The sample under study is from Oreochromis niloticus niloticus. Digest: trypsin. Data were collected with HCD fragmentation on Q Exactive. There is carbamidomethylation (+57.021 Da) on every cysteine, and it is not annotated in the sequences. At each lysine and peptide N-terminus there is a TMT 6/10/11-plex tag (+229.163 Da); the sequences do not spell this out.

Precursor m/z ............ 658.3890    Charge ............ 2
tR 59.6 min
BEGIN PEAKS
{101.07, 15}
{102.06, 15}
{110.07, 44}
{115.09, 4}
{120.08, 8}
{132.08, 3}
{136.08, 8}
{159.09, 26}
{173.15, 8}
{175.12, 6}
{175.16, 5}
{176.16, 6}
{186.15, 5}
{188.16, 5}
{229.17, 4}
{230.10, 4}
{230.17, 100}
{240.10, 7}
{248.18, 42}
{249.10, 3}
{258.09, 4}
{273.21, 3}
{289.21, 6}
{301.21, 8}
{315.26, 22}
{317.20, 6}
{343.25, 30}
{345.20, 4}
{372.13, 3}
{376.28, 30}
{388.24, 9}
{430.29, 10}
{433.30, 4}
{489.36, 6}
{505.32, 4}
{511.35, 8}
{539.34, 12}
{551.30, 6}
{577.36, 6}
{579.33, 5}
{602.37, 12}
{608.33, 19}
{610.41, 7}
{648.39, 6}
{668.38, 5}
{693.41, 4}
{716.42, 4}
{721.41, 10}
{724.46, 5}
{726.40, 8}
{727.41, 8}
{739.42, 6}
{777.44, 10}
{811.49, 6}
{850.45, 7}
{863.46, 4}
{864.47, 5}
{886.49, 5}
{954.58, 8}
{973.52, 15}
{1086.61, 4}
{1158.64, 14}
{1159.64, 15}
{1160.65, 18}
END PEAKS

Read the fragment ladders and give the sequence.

Given a precursor m/z of 658.3890 and a charge of 2+, the neutral mass equals 1314.763 Da.

With water plus a proton (19.018) as the starting point, the y ladder from the C-terminus reads:
y1 376.28: +357.26 = K(+229.16)
y2 539.34: +163.06 = Y
y3 668.38: +129.04 = E
y4 739.42: +71.04 = A
y5 886.49: +147.07 = F
y6 973.52: +87.03 = S
From the final y ion to the full peptide (MH+): 342.25 = L/I with the terminal +229.16

b ions: N-terminus first, starting mass one proton (1.007):
b1 343.25: +342.24 = L/I with the terminal +229.16
b2 430.29: +87.04 = S
b3 577.36: +147.07 = F
b4 648.39: +71.03 = A
b5 777.44: +129.05 = E
Spacing between the final b ion and MH+ minus water: 520.32 = a gap that fits K(+229.16) + Y (order open)

The peptide assignment is LSFAEYK, for which the calculated mass is 1314.759 Da. These steps cannot tell L from I.

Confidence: confident, 99%
Fragment annotation:
  102.06 E immonium
  120.08 F immonium
  136.08 Y immonium
  230.17 intact tag
  315.26 a1
  343.25 b1
  376.28 y1
  430.29 b2
  539.34 y2
  577.36 b3
  648.39 b4
  668.38 y3
  721.41 y4-H2O
  739.42 y4
  777.44 b5
  886.49 y5
  973.52 y6
Looks chimeric with: APLVNSWPCNPEK (3+, m/z 657.36): y2 505.32, b3 511.35, y3 602.37, b4 610.41, y4 716.42, b5 724.46, b6 811.49